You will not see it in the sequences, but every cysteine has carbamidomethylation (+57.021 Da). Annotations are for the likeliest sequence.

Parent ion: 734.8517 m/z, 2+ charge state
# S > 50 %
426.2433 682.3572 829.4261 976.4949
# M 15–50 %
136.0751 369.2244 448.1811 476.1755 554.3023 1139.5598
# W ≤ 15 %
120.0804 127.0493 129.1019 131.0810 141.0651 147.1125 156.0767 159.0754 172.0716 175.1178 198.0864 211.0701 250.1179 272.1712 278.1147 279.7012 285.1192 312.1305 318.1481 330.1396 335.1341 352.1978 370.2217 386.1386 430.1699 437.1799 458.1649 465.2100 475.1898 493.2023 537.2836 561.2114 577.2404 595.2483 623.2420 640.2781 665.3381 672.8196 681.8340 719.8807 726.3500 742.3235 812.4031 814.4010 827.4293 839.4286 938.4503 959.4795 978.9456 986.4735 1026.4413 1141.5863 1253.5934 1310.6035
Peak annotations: immonium F 120.08 | a2 131.08 | immonium Y 136.08 | b2-H2O 141.07 | b2 159.08 | int GN 172.07 | y1 175.12 | b3-H2O 198.09 | int NY-CO 250.12 | y2 272.17 | int NY 278.11 | b4-H2O 312.13 | b4 330.14 | int GNY 335.13 | y3-NH3 352.20 | y3 369.22 | y4 426.24 | a5 465.21 | b5-H2O 475.19 | b5-NH3 476.18 | b5 493.20 | y5 554.30 | b6-NH3 623.24 | y6-NH3 665.34 | y6 682.36 | y7-NH3 812.40 | y7 829.43 | y8 976.49 | y9 1139.56 | y10 1253.59
Best candidate: GTGNYFFQQGPPR, near certain, 99%
PTMs: none; Monoisotopic mass: 1467.6895 Da; Error: -0.5 ppm; Matched intensity: 76%; Cleavages seen: 11 of 12; Species: Caenorhabditis elegans; Measured neutral mass: 1467.689 Da; Residues the ladder does not order: G1-T2

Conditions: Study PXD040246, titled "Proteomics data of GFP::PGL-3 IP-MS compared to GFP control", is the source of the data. In terms of species, the sample is from Caenorhabditis elegans. Sample details: material: embryos; treatment: heat stress (26 °C); extract: GFP-Trap immunoprecipitation. Proteins were cut into peptides with trypsin. Acquisition: HCD on Orbitrap Exploris 480.